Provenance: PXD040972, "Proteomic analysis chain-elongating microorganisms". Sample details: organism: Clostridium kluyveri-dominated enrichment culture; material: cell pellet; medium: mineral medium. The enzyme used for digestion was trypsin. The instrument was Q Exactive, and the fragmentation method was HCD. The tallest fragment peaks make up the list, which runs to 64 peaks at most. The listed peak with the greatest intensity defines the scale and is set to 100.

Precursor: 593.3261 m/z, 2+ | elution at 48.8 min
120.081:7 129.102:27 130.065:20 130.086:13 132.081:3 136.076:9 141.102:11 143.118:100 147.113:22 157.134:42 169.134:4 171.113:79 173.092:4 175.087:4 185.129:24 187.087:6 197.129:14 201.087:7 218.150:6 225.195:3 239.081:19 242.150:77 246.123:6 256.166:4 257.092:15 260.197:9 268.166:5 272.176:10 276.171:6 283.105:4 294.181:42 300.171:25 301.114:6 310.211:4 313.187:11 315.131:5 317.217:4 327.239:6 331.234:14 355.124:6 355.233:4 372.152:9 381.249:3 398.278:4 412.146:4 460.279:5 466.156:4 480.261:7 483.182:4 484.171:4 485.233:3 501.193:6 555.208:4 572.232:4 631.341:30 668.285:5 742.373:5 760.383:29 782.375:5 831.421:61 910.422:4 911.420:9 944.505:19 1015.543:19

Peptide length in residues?
Its length is 12 residues.

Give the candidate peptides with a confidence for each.
GIALAEGNEALK - 0.99

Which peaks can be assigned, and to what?
* 143.118 = a2+
* 171.113 = b2+
* 242.150 = b3+
* 831.421 = y8+
* 157.134 = int IA-CO
* 631.341 = y6+
* 760.383 = y7+
* 129.102 = y1-H2O+
* 185.129 = int IA
* 147.113 = y1+
* 944.505 = y9+
* 1015.543 = y10+
* 331.234 = y3+
* 130.086 = y1-NH3+
* 372.152 = int AEGN
* 260.197 = y2+
* 201.087 = int AE
* 301.114 = int EGN
* 327.239 = a4+
* 742.373 = y7-H2O+
* 315.131 = int NEA
* 460.279 = y4+
* 355.233 = b4+
* 283.105 = int EGN-H2O
* 173.092 = int AE-CO
* 256.166 = int ALA

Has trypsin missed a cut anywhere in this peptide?
No, none.

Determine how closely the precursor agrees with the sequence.
The calculated value is m/z 593.3273, and the resulting error is -2.1 ppm.

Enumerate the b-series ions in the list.
b2, b3 and b4.